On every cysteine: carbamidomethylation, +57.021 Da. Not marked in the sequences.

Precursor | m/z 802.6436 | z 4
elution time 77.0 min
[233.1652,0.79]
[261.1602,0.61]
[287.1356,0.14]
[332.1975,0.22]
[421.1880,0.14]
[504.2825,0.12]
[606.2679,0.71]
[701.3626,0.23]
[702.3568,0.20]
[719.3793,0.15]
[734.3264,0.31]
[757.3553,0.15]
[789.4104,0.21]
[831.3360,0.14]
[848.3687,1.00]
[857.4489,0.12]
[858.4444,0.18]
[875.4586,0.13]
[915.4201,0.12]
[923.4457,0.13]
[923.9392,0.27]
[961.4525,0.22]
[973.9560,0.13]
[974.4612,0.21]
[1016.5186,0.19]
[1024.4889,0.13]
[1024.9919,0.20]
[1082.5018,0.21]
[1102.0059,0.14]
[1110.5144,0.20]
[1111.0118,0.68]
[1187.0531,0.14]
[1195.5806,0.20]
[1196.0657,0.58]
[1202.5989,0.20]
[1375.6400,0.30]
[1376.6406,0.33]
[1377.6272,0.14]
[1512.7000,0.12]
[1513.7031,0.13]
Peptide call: LFATANTVGLGDTTGLYHGTQQINQGQMDR - high, 99%
Molecular formula: C136H215N41O47S
Monoisotopic mass: 3206.5415 Da
Intensity explained: 73%
Cleavages seen: 16 of 29
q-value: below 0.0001
Source protein: Cobaltochelatase subunit CobS (Pden_2189, A1B437)
Precursor neutral mass: 3206.545 Da
Order not shown by the fragments: L1-F2, T4-A5, N6-T7, V8-G9, G11-D12, G15-Y17, G19-Q22, G26-Q27, M28-R30
Annotation: a2 233.1652; b2 261.1602; int(TAN) 287.1356; b3 332.1975; y3 421.1880; b5 504.2825; y5 606.2679; b7-18 701.3626; b7 719.3793; y6 734.3264; y7-17 831.3360; y7 848.3687; b9-18 857.4489; b9-17 858.4444; b9 875.4586; y16^2+ 923.4457; y16^2+ M+1 923.9392; y8 961.4525; y17^2+ 973.9560; y17^2+ M+1 974.4612; y18^2+ 1024.4889; y18^2+ M+1 1024.9919; y20-17^2+ 1102.0059; y20^2+ 1110.5144; y22-17^2+ 1187.0531; y12 1375.6400; y12 M+1 1376.6406; y13 1512.7000; y13 M+1 1513.7031

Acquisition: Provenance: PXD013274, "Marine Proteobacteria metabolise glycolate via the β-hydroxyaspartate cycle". The material is from Paracoccus denitrificans PD1222. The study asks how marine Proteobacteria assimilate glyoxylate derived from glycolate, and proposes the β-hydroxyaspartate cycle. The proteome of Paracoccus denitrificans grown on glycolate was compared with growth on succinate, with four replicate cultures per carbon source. Conditions of this sample: strain: PD1222; material: cells; time: mid-exponential phase; extract: SDS lysate, tryptic peptides (SP3). Proteins were digested with trypsin. Data acquired on Q Exactive.